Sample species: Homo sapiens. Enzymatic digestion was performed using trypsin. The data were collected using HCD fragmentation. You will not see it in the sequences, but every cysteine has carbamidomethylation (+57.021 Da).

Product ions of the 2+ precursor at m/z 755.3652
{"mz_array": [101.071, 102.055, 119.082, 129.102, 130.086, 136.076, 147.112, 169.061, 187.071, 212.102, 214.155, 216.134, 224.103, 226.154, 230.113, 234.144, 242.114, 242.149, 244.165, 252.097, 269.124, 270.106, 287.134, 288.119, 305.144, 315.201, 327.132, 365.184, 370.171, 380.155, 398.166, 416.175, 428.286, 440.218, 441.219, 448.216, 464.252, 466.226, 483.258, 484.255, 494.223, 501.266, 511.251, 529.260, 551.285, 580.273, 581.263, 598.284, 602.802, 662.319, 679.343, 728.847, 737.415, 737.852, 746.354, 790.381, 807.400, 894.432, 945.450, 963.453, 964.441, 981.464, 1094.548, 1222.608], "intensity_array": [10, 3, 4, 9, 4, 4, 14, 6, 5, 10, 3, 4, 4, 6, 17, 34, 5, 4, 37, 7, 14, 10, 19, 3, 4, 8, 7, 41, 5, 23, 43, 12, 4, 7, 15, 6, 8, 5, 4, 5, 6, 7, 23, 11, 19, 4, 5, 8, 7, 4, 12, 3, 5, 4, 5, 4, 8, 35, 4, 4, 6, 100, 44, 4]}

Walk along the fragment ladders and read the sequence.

Neutral precursor mass: 1508.716 Da, from m/z 755.3652 at charge 2+.

In the y series, reading runs from the C-terminus and begins at water plus a proton (19.018):
y1 147.112: +128.094 = K
y2 234.144: +87.032 = S
y3 365.184: +131.040 = M
y4 464.252: +99.068 = V
y5 551.285: +87.033 = S
y6 679.343: +128.058 = Q
y7 807.400: +128.057 = Q
y8 894.432: +87.032 = S
y9 981.464: +87.032 = S
y10 1094.548: +113.084 = L/I
y11 1222.608: +128.060 = Q
MH+ minus the last y ion: 287.12 = maybe T + W; order not shown

Take a proton (1.007) as the start and read the b series from the N-terminus:
b? 187.071: +186.064 = maybe W, or A + D, or E + G; order not shown
b? 288.119: +101.048 = T
b? 416.175: +128.056 = Q
b? 529.260: +113.085 = L/I

Putting the steps together: <gap 186.064>TQLSSQQSVMSK. This is not a full sequence. Any L could be I.

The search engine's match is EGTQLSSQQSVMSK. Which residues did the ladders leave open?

EG accounts for the 186.064 gap (calc. 186.064).
Whole peptide: calculated 1508.714 Da, measured 1508.716.

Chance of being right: 99%
Matched peaks: y1 at 147.112; y2 at 234.144; y3 at 365.184; y4 at 464.252; y5 at 551.285; y6 at 679.343; y7 at 807.400; y8 at 894.432; y9 at 981.464; y10 at 1094.548; y11 at 1222.608; b2 at 187.071; b3 at 288.119; b4 at 416.175; b5 at 529.260; y1-H2O at 129.102; y1-NH3 at 130.086; y2-H2O at 216.134; y7-NH3 at 790.381; y9-H2O at 963.453; y9-NH3 at 964.441; y11-H2O(2+) at 602.802; b2-H2O at 169.061; b3-H2O at 270.106; b4-H2O at 398.166; b5-H2O at 511.251; b6-H2O at 598.284; a1 at 102.055; a5 at 501.266; precursor-H2O(2+) at 746.354; int(TQ-H2O) at 212.102; int(QL-CO) at 214.155; int(TQ) at 230.113; int(QL) at 242.149; int(GTQ-H2O) at 269.124; int(GTQ) at 287.134; Imm-Q at 101.071